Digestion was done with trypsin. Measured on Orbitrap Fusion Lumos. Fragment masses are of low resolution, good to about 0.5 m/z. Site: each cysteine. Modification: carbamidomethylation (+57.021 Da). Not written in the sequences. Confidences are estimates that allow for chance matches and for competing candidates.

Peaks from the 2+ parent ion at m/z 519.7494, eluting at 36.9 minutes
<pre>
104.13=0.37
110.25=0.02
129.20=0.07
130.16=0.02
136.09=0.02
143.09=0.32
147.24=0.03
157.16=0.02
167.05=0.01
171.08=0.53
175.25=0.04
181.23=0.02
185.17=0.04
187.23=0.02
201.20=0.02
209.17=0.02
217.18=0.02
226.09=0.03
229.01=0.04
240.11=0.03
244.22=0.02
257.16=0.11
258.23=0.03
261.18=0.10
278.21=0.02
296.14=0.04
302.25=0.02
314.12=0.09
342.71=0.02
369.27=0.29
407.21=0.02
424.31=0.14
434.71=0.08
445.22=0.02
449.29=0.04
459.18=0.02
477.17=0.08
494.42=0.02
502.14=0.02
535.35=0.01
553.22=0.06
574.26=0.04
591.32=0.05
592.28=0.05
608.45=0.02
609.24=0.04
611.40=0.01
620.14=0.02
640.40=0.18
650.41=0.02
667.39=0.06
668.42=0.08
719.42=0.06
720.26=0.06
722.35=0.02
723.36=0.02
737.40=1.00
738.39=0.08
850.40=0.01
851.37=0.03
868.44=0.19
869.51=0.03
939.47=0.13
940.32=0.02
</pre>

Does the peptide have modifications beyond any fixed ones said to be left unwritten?
None.

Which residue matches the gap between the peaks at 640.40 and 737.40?
The interval measures 97.00 and matches proline (P), residue mass 97.05.

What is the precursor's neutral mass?
A neutral mass of 1037.484 Da follows from (m/z − 1.00728) × 2.

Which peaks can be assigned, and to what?
147.24  y(1) +K
261.18  y(2) +N
424.31  y(3) +Y
553.22  y(4) +E
640.40  y(5) +S
737.40  y(6) +P
369.27  y(6)(2+)
868.44  y(7) +M
434.71  y(7)(2+)
939.47  y(8) +A
171.08  b(2) +VA
129.20  y(1)-H2O
244.22  y(2)-NH3
407.21  y(3)-NH3
719.42  y(6)-H2O
851.37  y(7)-NH3
143.09  a(2)
104.13  imm(M)
136.09  imm(Y)
738.39  y(6) iso1
869.51  y(7) iso1
940.32  y(8) iso1

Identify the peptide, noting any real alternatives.
VAMPSEYNK, 99%

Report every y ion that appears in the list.
y1, y2, y3, y4, y5, y6, y7 and y8.

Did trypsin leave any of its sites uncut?
None present.

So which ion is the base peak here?
Peak at m/z 737.40, assigned y(6): the last 6 residues (PSEYNK), charge 1+.

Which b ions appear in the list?
b2.